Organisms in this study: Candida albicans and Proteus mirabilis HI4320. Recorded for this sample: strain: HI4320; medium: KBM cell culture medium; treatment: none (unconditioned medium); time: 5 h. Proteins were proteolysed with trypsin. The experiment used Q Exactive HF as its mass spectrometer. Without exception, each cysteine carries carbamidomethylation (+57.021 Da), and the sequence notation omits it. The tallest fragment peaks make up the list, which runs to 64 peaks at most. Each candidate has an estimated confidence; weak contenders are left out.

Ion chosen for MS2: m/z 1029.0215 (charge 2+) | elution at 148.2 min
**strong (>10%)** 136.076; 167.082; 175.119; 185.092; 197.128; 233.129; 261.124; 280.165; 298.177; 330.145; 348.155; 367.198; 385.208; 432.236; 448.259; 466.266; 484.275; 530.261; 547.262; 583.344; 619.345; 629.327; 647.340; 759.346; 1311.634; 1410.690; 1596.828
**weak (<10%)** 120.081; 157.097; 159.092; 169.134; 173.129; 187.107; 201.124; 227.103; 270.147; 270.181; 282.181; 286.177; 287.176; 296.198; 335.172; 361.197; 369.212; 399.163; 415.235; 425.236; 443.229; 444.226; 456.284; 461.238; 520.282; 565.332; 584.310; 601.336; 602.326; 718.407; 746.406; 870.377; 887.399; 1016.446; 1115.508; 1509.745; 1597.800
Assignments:
ion	m/z
y1 +R	175.119
y2 +W	361.197
y3 +A	432.236
y4 +D	547.262
y6 +PD	759.346
y7 +Q	887.399
y8 +E	1016.446
y9 +V	1115.508
y11 +PV	1311.634
y12 +V	1410.690
y13 +V	1509.745
y14 +S	1596.828
b2 +YP	261.124
b3 +S	348.155
b4 +L	461.238
b6 +SV	647.340
b7 +V	746.406
y7-17	870.377
b3-18	330.145
b4-18	443.229
b5-18	530.261
b6-18	629.327
a2	233.129
a6	619.345
internal PS-28	157.097
internal PS-18	167.082
internal VP-28	169.134
internal SL-28	173.129
internal PS	185.092
internal SV	187.107
internal VP	197.128
internal SL	201.124
internal PSL-18	280.165
internal SVV	286.177
internal VVP	296.198
internal PSL	298.177
internal PSLS	385.208
internal PVVE	425.236
internal PSLSV	484.275
internal PSLSVV	583.344
immonium Y	136.076
immonium W	159.092
Assignment: YPSLSVVPVVEQPDDAWR 0.99
Calculated mass: 2056.0266 Da
Error: +0.9 ppm
Intensity explained: 79%
Cleavages seen: 14 of 17
From protein: FMN reductase (fre, A0A1Z1T0T2)
Taxon: Proteus mirabilis
Observed mass: 2056.028 Da
Order not fixed by the main ion series: Y1-P2, P8-V9, P13-D14